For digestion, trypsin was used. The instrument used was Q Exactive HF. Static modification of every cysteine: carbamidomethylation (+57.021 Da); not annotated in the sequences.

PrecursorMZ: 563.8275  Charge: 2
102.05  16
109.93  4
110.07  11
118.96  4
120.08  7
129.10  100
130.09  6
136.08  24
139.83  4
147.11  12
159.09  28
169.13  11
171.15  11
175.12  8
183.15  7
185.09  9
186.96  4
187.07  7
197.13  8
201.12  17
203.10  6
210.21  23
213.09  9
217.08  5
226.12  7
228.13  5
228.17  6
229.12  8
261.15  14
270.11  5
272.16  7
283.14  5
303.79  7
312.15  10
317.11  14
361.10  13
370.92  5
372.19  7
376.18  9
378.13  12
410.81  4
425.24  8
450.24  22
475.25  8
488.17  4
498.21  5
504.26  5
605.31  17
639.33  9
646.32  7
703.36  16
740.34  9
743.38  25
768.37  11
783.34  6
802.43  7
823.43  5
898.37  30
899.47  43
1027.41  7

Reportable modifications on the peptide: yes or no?
No, nothing to report.

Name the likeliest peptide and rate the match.
#1 KVPVDIVDNK: very high

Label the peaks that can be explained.
y1-H2O (129.10), y1-NH3 (130.09), y1 (147.11), b2 (228.17), y2 (261.15), internal-PVD (312.15), y3 (376.18), b8-NH3^2 (425.24), y8^2 (450.24), y4 (475.25), internal-PVDIVD (639.33), y6 (703.36), y7 (802.43), y8 (899.47)

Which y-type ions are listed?
y1, y2, y3, y4, y6, y7 and y8.

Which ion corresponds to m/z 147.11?
You are looking at y1 at m/z 147.11, which corresponds to the last residue (K), charge 1+.